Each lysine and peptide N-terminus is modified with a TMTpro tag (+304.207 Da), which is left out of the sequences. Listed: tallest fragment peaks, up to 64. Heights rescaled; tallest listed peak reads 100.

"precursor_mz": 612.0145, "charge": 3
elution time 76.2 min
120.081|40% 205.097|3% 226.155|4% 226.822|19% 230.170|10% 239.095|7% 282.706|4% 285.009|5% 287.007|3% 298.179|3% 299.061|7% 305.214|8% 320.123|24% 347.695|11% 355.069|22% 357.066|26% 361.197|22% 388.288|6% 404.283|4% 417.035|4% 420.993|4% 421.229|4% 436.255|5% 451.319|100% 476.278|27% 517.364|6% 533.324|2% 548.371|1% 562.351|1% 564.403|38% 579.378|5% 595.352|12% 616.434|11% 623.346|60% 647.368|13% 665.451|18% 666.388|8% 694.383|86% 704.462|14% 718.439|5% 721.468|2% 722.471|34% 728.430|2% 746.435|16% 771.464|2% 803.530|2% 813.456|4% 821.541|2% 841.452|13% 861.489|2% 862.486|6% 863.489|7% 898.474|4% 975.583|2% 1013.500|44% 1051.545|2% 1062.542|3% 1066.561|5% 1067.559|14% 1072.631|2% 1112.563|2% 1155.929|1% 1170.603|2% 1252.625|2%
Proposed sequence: GNFAFGDVGTIK [very high]
Modified residues: only the fixed ones; Chemical formula: C72[13C]14H134N16[15N]4O23; Calculated monoisotopic mass: 1833.0282 Da; Error: -3.5 ppm; Share of listed intensity explained: 67%; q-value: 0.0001; From protein: Putative secreted nuclease (endA, Q6MPC3); Location: 131-142; Measured neutral mass: 1833.022 Da; Order not fixed by the main ion series: G1-N2
Fragment annotation:
120.081|40%(imm. F) 205.097|3%(internal FG) 226.155|4%(n/a) 226.822|19%(n/a) 230.170|10%(n/a) 239.095|7%(n/a) 282.706|4%(y_2²⁺) 285.009|5%(n/a) 287.007|3%(n/a) 298.179|3%(n/a) 299.061|7%(n/a) 305.214|8%(cleaved tag) 320.123|24%(internal FGD) 347.695|11%(n/a) 355.069|22%(n/a) 357.066|26%(n/a) 361.197|22%(n/a) 388.288|6%(n/a) 404.283|4%(n/a) 417.035|4%(n/a) 420.993|4%(n/a) 421.229|4%(n/a) 436.255|5%(n/a) 451.319|100%(y_1) 476.278|27%(b_2) 517.364|6%(n/a) 533.324|2%(n/a) 548.371|1%(n/a) 562.351|1%(n/a) 564.403|38%(y_2) 579.378|5%(n/a) 595.352|12%(a_3) 616.434|11%(n/a) 623.346|60%(b_3) 647.368|13%(n/a) 665.451|18%(y_3) 666.388|8%(a_4) 694.383|86%(b_4) 704.462|14%(y_4-H2O) 718.439|5%(n/a) 721.468|2%(n/a) 722.471|34%(y_4) 728.430|2%(n/a) 746.435|16%(n/a) 771.464|2%(n/a) 803.530|2%(y_5-H2O) 813.456|4%(a_5) 821.541|2%(y_5) 841.452|13%(b_5) 861.489|2%(n/a) 862.486|6%(n/a) 863.489|7%(n/a) 898.474|4%(b_6) 975.583|2%(y_7-H2O) 1013.500|44%(b_7) 1051.545|2%(n/a) 1062.542|3%(n/a) 1066.561|5%(n/a) 1067.559|14%(n/a) 1072.631|2%(n/a) 1112.563|2%(b_8) 1155.929|1%(n/a) 1170.603|2%(n/a) 1252.625|2%(b_10-H2O)

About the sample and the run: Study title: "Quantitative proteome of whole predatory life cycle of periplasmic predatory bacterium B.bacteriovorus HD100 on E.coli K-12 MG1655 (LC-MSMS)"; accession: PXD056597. Species sampled: Bdellovibrio bacteriovorus HD100. The sample: strain: HD100 and K-12 MG1655; material: cell pellet; genotype: wild type; medium: Ca/HEPES buffer. Digestion: trypsin. Instrument = Orbitrap Fusion Lumos.